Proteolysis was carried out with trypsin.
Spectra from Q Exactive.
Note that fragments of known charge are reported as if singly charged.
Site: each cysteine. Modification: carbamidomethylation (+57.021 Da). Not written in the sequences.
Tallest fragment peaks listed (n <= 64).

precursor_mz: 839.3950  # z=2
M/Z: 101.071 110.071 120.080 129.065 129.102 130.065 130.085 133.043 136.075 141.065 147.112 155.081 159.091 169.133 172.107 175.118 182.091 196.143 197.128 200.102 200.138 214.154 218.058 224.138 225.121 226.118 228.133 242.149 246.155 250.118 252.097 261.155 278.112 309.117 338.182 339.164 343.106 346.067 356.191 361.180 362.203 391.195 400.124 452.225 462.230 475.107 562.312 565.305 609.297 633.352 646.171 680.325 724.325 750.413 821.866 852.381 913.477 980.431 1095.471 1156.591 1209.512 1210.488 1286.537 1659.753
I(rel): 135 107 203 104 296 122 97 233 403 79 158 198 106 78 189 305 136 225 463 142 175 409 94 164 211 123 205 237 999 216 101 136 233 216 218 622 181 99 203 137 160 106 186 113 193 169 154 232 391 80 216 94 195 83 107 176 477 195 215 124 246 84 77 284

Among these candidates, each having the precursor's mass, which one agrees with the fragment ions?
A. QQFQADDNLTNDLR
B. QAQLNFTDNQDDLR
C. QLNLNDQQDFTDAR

C. Matching b and y ions: 1 for A, 2 for B and 12 for C.

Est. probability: 0.99
Ions assigned:
* 175.118 = y1
* 246.155 = y2
* 361.180 = y3
* 462.230 = y4
* 609.297 = y5
* 724.325 = y6
* 852.381 = y7
* 980.431 = y8
* 1095.471 = y9
* 1209.512 = y10
* 242.149 = b2
* 356.191 = b3
* 224.138 = b2-18
* 225.121 = b2-17
* 338.182 = b3-18
* 339.164 = b3-17
* 565.305 = b5-18
* 680.325 = b6-18
* 101.071 = a1
* 214.154 = a2
* 200.138 = int(LN-28)
* 228.133 = int(LN)
* 120.080 = imm(F)